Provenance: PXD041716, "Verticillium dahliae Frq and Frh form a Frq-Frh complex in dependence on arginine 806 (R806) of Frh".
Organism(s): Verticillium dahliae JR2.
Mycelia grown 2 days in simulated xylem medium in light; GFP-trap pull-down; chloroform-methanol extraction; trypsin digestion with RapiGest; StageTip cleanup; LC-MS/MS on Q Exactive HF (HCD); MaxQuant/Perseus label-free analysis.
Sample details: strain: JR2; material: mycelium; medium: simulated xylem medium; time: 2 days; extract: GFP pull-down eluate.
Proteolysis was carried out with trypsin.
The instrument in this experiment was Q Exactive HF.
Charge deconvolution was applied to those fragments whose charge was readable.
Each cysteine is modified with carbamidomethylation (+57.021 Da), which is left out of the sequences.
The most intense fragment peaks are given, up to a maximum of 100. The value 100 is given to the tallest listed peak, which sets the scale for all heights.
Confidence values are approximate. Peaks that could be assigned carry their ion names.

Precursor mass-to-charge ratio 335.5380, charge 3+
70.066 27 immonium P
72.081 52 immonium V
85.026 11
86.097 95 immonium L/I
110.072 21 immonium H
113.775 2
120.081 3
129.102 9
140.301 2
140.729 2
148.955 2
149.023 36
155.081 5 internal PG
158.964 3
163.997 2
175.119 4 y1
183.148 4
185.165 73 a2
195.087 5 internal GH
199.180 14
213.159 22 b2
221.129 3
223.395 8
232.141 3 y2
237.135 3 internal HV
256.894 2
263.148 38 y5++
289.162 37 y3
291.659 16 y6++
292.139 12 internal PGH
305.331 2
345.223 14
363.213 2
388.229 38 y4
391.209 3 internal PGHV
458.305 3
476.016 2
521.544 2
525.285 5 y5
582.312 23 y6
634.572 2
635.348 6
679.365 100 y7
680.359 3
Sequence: VIIPGHVGGR
ID confidence: 0.99
Error: -0.5 ppm | Intensity explained: 80% | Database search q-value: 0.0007 | Measured neutral mass: 1003.592 Da | Order not shown by the fragments: V1-I2